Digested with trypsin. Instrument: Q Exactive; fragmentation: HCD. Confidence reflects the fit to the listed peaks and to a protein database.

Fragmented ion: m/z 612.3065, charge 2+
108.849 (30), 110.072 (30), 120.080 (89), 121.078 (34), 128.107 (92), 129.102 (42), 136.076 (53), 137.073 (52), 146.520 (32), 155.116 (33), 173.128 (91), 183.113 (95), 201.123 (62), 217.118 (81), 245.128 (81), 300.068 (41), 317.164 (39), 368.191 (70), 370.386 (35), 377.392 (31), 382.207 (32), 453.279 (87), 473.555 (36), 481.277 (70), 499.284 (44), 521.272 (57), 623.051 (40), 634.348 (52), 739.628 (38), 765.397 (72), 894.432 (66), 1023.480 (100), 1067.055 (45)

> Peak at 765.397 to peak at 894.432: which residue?
The step is 129.035; glutamate (E) has residue mass 129.043 and matches it.

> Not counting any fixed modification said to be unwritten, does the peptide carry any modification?
No, nothing to report.

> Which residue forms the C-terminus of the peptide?
Lysine (K).

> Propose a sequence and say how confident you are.
VTEEMLSGMVK, 0.99

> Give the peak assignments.
ion	m/z
y1-H2O+	129.102
a2+	173.128
b2-H2O+	183.113
b2+	201.123
y5+	521.272
y6+	634.348
y7+	765.397
y8+	894.432
y9+	1023.480

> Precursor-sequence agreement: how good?
m/z calculated: 612.3041. Resulting error: +3.8 ppm.

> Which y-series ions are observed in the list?
y5, y6, y7, y8 and y9.